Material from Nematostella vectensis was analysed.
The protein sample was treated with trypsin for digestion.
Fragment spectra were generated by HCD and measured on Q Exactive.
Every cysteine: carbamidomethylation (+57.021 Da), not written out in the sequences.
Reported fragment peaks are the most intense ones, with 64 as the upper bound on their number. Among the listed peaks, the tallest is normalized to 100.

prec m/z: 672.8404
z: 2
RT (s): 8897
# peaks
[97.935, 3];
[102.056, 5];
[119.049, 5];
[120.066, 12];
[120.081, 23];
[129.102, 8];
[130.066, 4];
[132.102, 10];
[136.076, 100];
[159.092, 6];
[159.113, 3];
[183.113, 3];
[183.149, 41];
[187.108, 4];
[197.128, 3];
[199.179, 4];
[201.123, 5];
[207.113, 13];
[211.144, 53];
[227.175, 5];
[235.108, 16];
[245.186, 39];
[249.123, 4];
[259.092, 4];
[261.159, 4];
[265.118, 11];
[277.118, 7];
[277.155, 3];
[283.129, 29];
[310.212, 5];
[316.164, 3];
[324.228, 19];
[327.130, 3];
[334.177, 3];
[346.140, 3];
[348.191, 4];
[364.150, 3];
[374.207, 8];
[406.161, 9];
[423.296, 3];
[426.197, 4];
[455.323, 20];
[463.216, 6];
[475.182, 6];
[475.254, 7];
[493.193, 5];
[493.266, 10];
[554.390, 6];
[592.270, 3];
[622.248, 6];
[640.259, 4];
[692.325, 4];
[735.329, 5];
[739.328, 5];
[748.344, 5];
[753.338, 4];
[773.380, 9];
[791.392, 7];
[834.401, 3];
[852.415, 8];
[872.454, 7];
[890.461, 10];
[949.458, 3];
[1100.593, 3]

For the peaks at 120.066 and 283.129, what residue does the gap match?
The difference is 163.063, which corresponds to tyrosine (Y), residue mass 163.063.

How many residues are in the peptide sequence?
11 residues long.

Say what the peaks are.
120.066	y1
283.129	y2
493.266	y4
187.108	b2
334.177	b3
463.216	b4
592.270	b5
739.328	b6
852.415	b7
949.458	b8
102.056	y1-H2O
265.118	y2-H2O
475.254	y4-H2O
316.164	b3-H2O
834.401	b7-H2O
159.113	a2
324.228	int. LPI
346.140	int. SFE-H2O
364.150	int. SFE
374.207	int. PIY
406.161	int. FEE
493.193	int. SFEE
120.081	immonium F
136.076	immonium Y

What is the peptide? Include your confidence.
#1 VSFEEFLPIYT, 99%

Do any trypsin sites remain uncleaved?
Missed sites: 0.

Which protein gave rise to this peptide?
EF-hand domain-containing protein (NEMVEDRAFT_v1g177611, A7RGK2), residues 63 to 73.